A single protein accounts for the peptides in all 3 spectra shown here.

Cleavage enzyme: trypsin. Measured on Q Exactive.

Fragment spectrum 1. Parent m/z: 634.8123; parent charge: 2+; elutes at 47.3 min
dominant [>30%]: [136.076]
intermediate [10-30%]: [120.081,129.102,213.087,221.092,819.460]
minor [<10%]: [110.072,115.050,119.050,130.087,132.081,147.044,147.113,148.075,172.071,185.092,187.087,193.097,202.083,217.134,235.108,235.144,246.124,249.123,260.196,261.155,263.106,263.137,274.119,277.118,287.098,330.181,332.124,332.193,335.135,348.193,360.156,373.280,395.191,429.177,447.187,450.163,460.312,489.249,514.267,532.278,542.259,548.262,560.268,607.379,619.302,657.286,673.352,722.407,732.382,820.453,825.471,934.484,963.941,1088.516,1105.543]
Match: YGNDPDFSLIK - very high
Annotated peaks:
147.113,y1+
260.196,y2+
373.280,y3+
460.312,y4+
607.379,y5+
722.407,y6+
819.460,y7+
934.484,y8+
1105.543,y10+
221.092,b2+
335.135,b3+
450.163,b4+
129.102,y1-H2O+
130.087,y1-NH3+
1088.516,y10-NH3+
193.097,a2+
172.071,int GN
185.092,int DP-CO
213.087,int DP
235.108,int FS
287.098,int GND
330.181,int FSL-H2O
348.193,int FSL
360.156,int PDF
447.187,int PDFS
560.268,int PDFSL
673.352,int PDFSLI
120.081,Imm-F
136.076,Imm-Y

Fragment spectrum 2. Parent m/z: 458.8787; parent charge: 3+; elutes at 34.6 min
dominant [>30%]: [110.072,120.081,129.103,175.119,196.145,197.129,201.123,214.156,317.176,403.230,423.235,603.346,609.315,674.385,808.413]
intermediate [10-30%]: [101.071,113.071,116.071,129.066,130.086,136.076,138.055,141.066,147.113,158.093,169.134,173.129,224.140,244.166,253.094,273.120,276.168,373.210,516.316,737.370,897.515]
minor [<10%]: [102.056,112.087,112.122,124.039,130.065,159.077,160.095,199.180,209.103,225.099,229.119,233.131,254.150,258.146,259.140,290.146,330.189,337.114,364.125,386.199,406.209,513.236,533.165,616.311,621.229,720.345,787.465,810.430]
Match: NAEDHAQWFTR - very high
Annotated peaks:
175.119,y1+
276.168,y2+
423.235,y3+
609.315,y4+
737.370,y5+
808.413,y6+
259.140,y2-NH3+
406.209,y3-NH3+
720.345,y5-NH3+
621.229,b6-NH3+
158.093,a2+
101.071,Imm-Q
102.056,Imm-E
110.072,Imm-H
112.087,Imm-R-NH3
120.081,Imm-F
Probable co-eluting peptide: QIASIIDR (2+), giving y2+ 290.146, y3+ 403.230, y4+ 516.316, y5+ 603.346, y6+ 674.385, y7+ 787.465

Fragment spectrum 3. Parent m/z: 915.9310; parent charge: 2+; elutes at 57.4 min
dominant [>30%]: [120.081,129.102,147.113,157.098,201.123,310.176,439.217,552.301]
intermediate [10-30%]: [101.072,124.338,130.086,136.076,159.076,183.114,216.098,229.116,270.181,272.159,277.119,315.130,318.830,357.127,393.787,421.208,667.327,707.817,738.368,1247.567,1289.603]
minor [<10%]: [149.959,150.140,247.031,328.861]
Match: GVISSFENMQADIEYK - very high
Annotated peaks:
147.113,y1+
310.176,y2+
439.217,y3+
552.301,y4+
667.327,y5+
738.368,y6+
157.098,b2+
270.181,b3+
130.086,y1-NH3+
421.208,y3-H2O+
129.102,a2+
183.114,int IS-H2O
201.123,int IS
277.119,int FE
315.130,int QAD
101.072,Imm-Q
120.081,Imm-F
136.076,Imm-Y

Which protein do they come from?
Outer membrane efflux protein (TPE_0412, S5ZY33, Treponema pedis).

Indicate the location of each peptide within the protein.
YGNDPDFSLIK (35-45), NAEDHAQWFTR (433-443), GVISSFENMQADIEYK (444-459).

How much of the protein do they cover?
Together they cover 38 out of 488 residues (8%).